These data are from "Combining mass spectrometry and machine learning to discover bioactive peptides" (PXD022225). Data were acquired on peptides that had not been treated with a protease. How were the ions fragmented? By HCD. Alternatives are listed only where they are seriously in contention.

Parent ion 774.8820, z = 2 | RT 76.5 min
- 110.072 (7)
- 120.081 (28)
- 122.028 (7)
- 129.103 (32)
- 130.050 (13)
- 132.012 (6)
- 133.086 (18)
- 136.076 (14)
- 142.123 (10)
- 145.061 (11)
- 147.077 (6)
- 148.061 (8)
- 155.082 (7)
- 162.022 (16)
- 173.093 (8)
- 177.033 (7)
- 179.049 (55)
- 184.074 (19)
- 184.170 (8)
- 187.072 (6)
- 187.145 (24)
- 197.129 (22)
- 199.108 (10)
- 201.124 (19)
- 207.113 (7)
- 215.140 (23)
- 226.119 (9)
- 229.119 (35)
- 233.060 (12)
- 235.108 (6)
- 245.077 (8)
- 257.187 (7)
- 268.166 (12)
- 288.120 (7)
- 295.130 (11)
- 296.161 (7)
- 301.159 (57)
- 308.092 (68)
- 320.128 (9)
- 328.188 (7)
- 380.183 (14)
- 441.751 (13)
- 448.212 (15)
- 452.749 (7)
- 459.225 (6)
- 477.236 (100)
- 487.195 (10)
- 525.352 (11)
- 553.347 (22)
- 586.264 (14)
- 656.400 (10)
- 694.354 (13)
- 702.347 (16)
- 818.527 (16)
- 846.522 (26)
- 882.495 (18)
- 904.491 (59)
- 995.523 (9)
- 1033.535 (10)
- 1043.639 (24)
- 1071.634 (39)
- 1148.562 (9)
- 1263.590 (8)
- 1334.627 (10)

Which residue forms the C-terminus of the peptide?
E (glutamate).

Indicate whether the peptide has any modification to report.
No, none.

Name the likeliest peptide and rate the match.
ITADDEPLGRVSFE [99%]

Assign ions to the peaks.
120.081: immonium F, 130.050: y1-H2O, 148.061: y1, 187.145: a2, 197.129: b2-H2O, 215.140: b2, 268.166: b3-H2O, 288.120: internal-TAD, 295.130: y2, 452.749: y8^2+, 694.354: y6, 904.491: y8, 1033.535: y9, 1148.562: y10, 1263.590: y11, 1334.627: y12
Probable second peptide in the scan: RLSPVPPVPGAPPTY (2+), giving 380.183: y3, 477.236: y4, 553.347: b5, 702.347: y7, 846.522: b8, 995.523: y10, 1071.634: b11